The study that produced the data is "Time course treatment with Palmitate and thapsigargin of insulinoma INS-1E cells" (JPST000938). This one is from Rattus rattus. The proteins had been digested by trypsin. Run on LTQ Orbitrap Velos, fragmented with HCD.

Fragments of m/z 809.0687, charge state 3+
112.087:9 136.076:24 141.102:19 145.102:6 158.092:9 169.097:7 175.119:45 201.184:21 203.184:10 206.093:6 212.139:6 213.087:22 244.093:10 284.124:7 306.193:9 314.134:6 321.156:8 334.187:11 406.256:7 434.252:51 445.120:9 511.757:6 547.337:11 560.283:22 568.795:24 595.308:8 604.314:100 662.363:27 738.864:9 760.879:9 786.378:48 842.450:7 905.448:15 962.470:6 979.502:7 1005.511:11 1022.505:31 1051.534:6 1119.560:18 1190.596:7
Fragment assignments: 175.119: y1 | 786.378: y6 | 568.795: y9^2 | 604.314: y10^2 | 760.879: y13^2 | 434.252: b1 | 547.337: b2 | 662.363: b3 | 905.448: b5 | 158.092: y1-NH3 | 321.156: y2-NH3 | 1022.505: y8-NH3 | 511.757: y8-NH3^2 | 1119.560: y9-NH3 | 560.283: y9-NH3^2 | 1190.596: y10-NH3 | 595.308: y10-H2O^2 | 406.256: a1 | 141.102: int. AP-CO | 169.097: int. AP | 213.087: int. PD | 244.093: int. DQ | 284.124: int. PDA | 314.134: int. DTP | 112.087: imm. R-NH3 | 136.076: imm. Y
Interpretation: [iTRAQ8plex]-ELDQDTPDAPPRPTSYYR 90%
Modified residues: an iTRAQ 8-plex tag on the N-terminus; Elemental formula: C99[13C]7H161N28[15N]O36; Precursor mass error: -0.9 ppm; Protein: RCG56048 (Brpf1, A6IBQ0); Protein positions: 182-199; Observed mass: 2424.184 Da